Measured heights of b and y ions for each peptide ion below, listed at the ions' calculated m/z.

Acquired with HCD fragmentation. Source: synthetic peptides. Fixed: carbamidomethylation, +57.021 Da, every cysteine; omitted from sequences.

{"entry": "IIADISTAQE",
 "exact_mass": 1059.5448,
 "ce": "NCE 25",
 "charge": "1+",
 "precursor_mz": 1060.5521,
 "mass_to_charge": [227.175,276.119,298.213,347.156,413.239,448.204,526.324,535.236,613.356,648.320,714.403,763.347,785.440,834.384,913.499,947.468],
 "height": [0.137,0.255,0.069,0.123,1.000,0.153,0.503,0.385,0.249,0.113,0.193,0.053,0.402,0.103,0.241,0.011],
 "label": ["b2","y2","b3","y3","b4","y4","b5","y5","b6","y6","b7","y7","b8","y8","b9","y9"]}

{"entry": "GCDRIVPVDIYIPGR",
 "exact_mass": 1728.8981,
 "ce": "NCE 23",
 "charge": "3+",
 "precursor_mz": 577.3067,
 "mass_to_charge": [175.119,329.193,351.174,359.716,399.700,442.277,449.234,506.748,515.290,563.290,605.341,644.821,699.417,701.340,718.425,756.930,833.452,897.461,932.520,1012.488,1029.573,1125.572],
 "height": [0.030,0.598,0.048,0.056,0.373,0.398,0.160,0.286,0.345,0.418,1.000,0.209,0.057,0.604,0.195,0.149,0.434,0.189,0.054,0.411,0.058,0.183],
 "label": ["y1","y3","b6²⁺","y6²⁺","b7²⁺","y4","b8²⁺","b9²⁺","y9²⁺","b10²⁺","y5","b11²⁺","y12²⁺","b6","y6","y13²⁺","y7","b8","y8","b9","y9","b10"]}

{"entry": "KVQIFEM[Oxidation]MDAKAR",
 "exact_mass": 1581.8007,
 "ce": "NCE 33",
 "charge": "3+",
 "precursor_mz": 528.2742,
 "mass_to_charge": [175.119,187.629,223.148,228.171,246.156,280.661,308.694,346.181,356.229,373.216,374.251,419.699,445.288,446.733,469.313,484.220,557.755,560.315,605.286,614.297,616.382,669.333,678.326,691.356,727.860,745.424,838.391,892.460,967.434,1114.502,1138.527,1209.564,1227.586],
 "height": [0.349,0.033,0.484,0.162,0.327,0.170,0.034,0.130,0.208,0.082,0.323,0.296,0.809,0.047,0.337,0.189,0.480,1.000,0.030,0.292,0.205,0.315,0.280,0.619,0.168,0.313,0.170,0.098,0.141,0.218,0.036,0.010,0.059],
 "label": ["y1","y3²⁺","y4²⁺","b2","y2","y5²⁺","b5²⁺","y6²⁺","b3","b6²⁺","y3","y7²⁺","y4","b7²⁺","b4","y8²⁺","y9²⁺","y5","b10²⁺","y10²⁺","b5","b11²⁺","y11²⁺","y6","y12²⁺","b6","y7","b7","y8","y9","b9","b10","y10"]}

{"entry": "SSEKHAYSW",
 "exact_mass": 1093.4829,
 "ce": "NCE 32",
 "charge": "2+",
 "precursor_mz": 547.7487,
 "mass_to_charge": [175.071,205.097,285.138,292.129,304.114,320.656,396.195,402.188,432.209,445.704,455.193,460.717,504.233,569.268,640.305,663.289,791.383,803.368,890.400,920.426,1007.458],
 "height": [0.145,0.835,0.048,1.000,0.012,0.072,0.030,0.125,0.079,0.199,0.027,0.029,0.145,0.123,0.593,0.098,0.120,0.585,0.334,0.115,0.031],
 "label": ["b2","y1","b5²⁺","y2","b3","b6²⁺","y6²⁺","b7²⁺","b4","b8²⁺","y3","y7²⁺","y8²⁺","b5","b6","y5","y6","b7","b8","y7","y8"]}

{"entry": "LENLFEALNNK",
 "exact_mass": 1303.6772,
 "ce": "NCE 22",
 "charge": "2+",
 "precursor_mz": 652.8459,
 "mass_to_charge": [147.113,243.134,261.156,357.177,375.199,418.219,470.261,474.761,488.283,531.783,559.320,596.304,617.329,688.362,746.372,817.409,835.431,930.493,948.515,1044.536,1062.558,1158.579,1191.600],
 "height": [0.041,0.797,0.137,0.675,0.439,0.012,0.442,0.013,0.238,0.175,0.376,0.065,0.185,0.626,0.097,0.086,1.000,0.082,0.173,0.024,0.570,0.010,0.051],
 "label": ["y1","b2","y2","b3","y3","y7²⁺","b4","y8²⁺","y4","y9²⁺","y5","y10²⁺","b5","y6","b6","b7","y7","b8","y8","b9","y9","b10","y10"]}